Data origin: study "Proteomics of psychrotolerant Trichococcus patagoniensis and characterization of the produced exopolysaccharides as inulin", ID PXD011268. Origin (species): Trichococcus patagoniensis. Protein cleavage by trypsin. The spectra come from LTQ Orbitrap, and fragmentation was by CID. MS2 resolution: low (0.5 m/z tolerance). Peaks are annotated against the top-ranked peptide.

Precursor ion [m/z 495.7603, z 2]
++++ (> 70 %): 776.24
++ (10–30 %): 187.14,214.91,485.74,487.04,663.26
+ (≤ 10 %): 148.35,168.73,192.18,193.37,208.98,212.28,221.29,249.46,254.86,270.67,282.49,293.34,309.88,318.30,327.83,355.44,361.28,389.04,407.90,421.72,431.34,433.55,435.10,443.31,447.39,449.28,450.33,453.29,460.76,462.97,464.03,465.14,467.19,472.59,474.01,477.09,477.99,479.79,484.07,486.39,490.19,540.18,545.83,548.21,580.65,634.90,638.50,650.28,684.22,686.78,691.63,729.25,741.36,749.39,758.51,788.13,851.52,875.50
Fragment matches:
- 187.14: a2
- 214.91: b2
- 443.31: b4
- 487.04: prec-H2O++
- 548.21: y6
- 663.26: y7
- 776.24: y8
Peptide: TIIDGSGAEK
P(correct): 85%
Elemental formula: C41H71N11O17
Matched intensity: 47%
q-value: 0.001
Source protein: DNA translocase FtsK (C8U37_10727, A0A2T5ILK2)
Protein's organism: Trichococcus patagoniensis
Stretches of unproven order: T1-I2, G5-K10